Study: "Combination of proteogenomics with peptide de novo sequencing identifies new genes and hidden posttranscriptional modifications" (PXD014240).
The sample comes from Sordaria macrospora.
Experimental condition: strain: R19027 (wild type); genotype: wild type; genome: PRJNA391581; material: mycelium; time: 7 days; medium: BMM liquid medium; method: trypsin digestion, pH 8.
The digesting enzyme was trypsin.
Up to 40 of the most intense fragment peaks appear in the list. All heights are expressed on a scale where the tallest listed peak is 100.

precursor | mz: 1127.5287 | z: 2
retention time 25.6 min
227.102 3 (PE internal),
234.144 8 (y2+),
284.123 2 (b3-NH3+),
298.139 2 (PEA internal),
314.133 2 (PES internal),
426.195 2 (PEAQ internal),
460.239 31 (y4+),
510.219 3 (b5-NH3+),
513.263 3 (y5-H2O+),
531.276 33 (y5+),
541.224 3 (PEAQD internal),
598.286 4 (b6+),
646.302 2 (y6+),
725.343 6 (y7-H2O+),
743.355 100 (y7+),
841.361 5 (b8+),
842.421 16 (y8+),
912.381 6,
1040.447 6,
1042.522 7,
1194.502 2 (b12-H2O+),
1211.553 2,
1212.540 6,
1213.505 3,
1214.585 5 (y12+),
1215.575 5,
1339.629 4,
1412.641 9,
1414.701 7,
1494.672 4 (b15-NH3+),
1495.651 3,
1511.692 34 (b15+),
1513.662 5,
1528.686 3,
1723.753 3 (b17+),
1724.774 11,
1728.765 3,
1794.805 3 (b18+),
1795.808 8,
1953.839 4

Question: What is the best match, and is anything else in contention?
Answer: GDKPEAQDAQGDTVVPDAPESK [99%]